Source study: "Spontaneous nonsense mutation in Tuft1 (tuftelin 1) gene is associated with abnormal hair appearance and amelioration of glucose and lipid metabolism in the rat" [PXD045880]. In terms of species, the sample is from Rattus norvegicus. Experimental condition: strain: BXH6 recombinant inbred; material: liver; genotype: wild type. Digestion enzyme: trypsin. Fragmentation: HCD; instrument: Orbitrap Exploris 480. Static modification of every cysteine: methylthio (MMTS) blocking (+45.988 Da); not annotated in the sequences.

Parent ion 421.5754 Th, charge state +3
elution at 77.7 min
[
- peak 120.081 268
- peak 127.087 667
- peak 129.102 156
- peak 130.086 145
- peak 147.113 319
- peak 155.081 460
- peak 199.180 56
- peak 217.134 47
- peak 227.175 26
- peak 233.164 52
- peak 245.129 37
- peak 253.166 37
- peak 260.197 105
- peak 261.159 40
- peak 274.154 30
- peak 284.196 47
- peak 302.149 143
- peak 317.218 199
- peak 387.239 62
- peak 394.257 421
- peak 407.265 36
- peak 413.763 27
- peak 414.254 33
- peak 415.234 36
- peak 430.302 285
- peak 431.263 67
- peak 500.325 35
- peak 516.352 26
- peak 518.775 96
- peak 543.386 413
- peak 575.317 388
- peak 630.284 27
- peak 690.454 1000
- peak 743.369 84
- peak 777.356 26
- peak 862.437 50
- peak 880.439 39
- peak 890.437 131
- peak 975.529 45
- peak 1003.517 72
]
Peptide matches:
1. ILRPGGCLFLK, 99%
Modifications: only the fixed ones; Precursor mass error: +0.4 ppm; Backbone bonds with an ion: 7 of 10; Neutral mass: 1261.704 Da
Annotation:
120.081 F immonium
129.102 y1-H2O
130.086 y1-NH3
147.113 y1
199.180 a2
227.175 b2
260.197 y2
407.265 y3
518.775 y9²⁺
575.317 y10²⁺
743.369 b7
880.439 y8
975.529 a9
1003.517 b9